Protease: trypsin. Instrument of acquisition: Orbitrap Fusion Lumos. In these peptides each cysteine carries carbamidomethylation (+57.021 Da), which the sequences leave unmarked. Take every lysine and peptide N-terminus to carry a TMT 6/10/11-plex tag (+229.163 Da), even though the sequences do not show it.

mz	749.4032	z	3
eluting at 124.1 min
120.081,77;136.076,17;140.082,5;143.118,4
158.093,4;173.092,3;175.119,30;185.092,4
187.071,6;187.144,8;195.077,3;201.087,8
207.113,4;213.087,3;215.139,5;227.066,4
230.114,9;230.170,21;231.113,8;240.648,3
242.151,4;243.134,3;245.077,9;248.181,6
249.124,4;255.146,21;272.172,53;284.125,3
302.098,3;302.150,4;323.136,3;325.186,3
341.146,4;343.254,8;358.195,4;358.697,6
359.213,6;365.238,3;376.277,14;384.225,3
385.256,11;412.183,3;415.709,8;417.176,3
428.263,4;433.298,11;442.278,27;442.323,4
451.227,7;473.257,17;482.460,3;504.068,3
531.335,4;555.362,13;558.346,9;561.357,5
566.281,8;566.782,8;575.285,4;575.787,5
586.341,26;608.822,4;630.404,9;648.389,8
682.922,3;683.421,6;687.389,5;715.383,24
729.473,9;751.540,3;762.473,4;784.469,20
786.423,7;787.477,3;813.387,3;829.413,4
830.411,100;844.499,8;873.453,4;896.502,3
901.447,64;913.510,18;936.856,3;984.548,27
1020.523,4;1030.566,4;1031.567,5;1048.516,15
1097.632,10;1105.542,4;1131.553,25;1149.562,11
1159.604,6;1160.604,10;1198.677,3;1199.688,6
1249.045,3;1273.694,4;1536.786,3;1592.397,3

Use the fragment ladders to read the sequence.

The 3+ precursor at m/z 749.4032 corresponds to a neutral mass of 2245.188 Da.

Series: y; read from: C-terminus; start: water plus a proton (19.018):
y1 175.119: +156.101 = R
y2 272.172: +97.053 = P
y3 385.256: +113.084 = L/I
y4 442.278: +57.022 = G
y5 555.362: +113.084 = L/I
y6 683.421: +128.059 = Q
y7 784.469: +101.048 = T
y8 913.510: +129.041 = E
y9 984.548: +71.038 = A
y10 1097.632: +113.084 = L/I
y11 1198.677: +101.045 = T
Interval from the last y ion to the full peptide (MH+): 1047.52 = an unassigned stretch

We read the b series from the N-terminus, starting from a proton (1.007):
b1 359.213: +358.206 = E with the terminal +229.16
b2 473.257: +114.044 = N
b3 586.341: +113.084 = L/I
b4 715.383: +129.042 = E
b5 830.411: +115.028 = D
b6 901.447: +71.036 = A
b7 1048.516: +147.069 = F
b8 1149.562: +101.046 = T

Result: ENLEDAFTIAETQLGIPR, 2245.179 Da (calculated). Note that the steps do not separate L from I.

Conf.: 99%
Assignments: 120.08 (imm F), 158.09 (y1-NH3), 173.09 (internal AE-CO), 175.12 (y1), 187.07 (internal DA), 187.14 (internal TI-CO), 201.09 (internal AE), 215.14 (internal TI), 227.07 (internal ED-H2O), 230.11 (internal TQ), 230.17 (whole tag), 231.11 (internal FT-H2O), 242.15 (internal QL), 243.13 (internal LE), 245.08 (internal ED), 249.12 (internal FT), 255.15 (y2-NH3), 272.17 (y2), 359.21 (b1), 384.23 (y7-NH3++), 385.26 (y3), 442.28 (y4), 473.26 (b2), 555.36 (y5), 558.35 (a3), 586.34 (b3), 683.42 (y6), 687.39 (a4), 715.38 (b4), 784.47 (y7), 813.39 (b5-NH3), 830.41 (b5), 873.45 (a6), 901.45 (b6), 913.51 (y8), 984.55 (y9), 1020.52 (a7), 1048.52 (b7), 1097.63 (y10), 1131.55 (b8-H2O), 1149.56 (b8), 1198.68 (y11)
Further peaks fit a co-eluting peptide: LSTVVDADEIIVLSQGK (3+), giving 376.28 (y1), 433.30 (y2), 531.34 (b3), 561.36 (y3), 630.40 (b4), 648.39 (y4), 729.47 (b5), 844.50 (b6), 1030.57 (b8), 1159.60 (b9)